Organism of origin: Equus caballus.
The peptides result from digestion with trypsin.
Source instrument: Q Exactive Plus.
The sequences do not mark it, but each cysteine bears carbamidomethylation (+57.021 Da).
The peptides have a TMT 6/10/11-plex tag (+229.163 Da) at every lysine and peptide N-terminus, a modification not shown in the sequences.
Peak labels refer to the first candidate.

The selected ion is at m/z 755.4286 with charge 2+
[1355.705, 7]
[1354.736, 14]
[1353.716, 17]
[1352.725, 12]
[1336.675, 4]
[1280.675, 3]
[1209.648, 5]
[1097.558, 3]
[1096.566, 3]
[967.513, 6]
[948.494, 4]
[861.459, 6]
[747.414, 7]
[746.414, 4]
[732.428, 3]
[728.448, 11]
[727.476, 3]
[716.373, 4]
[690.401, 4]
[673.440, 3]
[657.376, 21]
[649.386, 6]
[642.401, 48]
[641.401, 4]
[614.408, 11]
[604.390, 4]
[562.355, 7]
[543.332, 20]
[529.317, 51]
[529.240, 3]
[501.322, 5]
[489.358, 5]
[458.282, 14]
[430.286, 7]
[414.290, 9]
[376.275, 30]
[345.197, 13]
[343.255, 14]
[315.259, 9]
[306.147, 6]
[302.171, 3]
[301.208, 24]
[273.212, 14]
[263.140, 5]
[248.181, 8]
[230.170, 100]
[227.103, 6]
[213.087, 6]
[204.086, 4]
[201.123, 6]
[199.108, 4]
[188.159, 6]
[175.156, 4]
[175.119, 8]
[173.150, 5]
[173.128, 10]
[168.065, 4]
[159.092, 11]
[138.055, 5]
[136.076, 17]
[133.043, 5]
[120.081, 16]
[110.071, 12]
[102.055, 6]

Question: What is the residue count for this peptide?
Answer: Number of residues: 9.

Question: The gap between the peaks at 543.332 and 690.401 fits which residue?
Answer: The residue mass of phenylalanine (F) is 147.068, which matches the gap of 147.069.

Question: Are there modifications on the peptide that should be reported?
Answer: Nope.

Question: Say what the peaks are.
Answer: 376.275 y(1) +K, 562.355 y(2) +W, 649.386 y(3) +S, 967.513 y(6) +FGN, 1096.566 y(7) +E, 1209.648 y(8) +L, 301.208 b(1) +A, 414.290 b(2) +L, 543.332 b(3) +E, 690.401 b(4) +F, 747.414 b(5) +G, 861.459 b(6) +N, 948.494 b(7) +S, 273.212 a(1), 746.414 prec-H2O++, 102.055 immonium E, 120.081 immonium F, 159.092 immonium W, 230.170 tag ion

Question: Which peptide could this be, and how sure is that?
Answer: ALEFGNSWK
Chance of being right: 99%